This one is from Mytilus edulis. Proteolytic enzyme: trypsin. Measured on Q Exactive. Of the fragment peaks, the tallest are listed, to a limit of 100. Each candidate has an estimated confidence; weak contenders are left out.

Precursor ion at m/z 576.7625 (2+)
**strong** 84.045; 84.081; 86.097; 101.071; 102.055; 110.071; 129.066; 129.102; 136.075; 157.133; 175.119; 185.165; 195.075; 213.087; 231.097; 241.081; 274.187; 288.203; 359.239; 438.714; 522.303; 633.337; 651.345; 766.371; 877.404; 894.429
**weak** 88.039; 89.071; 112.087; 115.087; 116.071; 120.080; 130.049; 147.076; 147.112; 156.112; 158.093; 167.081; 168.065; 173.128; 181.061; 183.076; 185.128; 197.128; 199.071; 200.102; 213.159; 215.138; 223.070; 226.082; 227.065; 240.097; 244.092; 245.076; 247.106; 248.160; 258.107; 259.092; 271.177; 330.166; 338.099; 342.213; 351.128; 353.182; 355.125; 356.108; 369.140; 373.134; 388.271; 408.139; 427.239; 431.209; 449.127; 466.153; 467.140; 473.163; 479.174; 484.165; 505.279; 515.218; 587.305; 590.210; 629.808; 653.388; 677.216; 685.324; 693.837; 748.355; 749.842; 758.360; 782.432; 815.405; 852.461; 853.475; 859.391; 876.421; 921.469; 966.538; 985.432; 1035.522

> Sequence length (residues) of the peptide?
Length: 9 residues.

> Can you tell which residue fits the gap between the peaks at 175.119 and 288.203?
The match is leucine or isoleucine (L/I): gap 113.084, residue mass 113.084.

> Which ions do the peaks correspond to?
y1 175.119, y2 288.203, y3 359.239, y4 522.303, y5 651.345, y6 766.371, y7 894.429, b2 259.092, y1-NH3 158.093, y2-NH3 271.177, y3-NH3 342.213, y4-NH3 505.279, y5-H2O 633.337, y6-H2O 748.355, y7-H2O 876.421, y7-NH3 877.404, y7-H2O^2+ 438.714, b2-H2O 241.081, b3-H2O 369.140, b4-H2O 484.165, a1 102.055, a2 231.097, internal AI-CO 157.133, internal AI 185.128, internal DE-H2O 227.065, internal EQ-H2O 240.097, internal QD 244.092, internal DE 245.076, internal EQ 258.107, internal EQD-H2O 355.125, internal EQD 373.134, internal DEY 408.139, internal DEYA 479.174, imm E-H2O 84.045, imm L/I 86.097, imm D 88.039, imm Q 101.071, imm R-NH3 112.087, imm Y 136.075

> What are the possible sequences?
1. EEQDEYAIR	very strong, 99%

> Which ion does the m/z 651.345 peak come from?
Identity of m/z 651.345: y5 - the last 5 residues (EYAIR), charge 1+.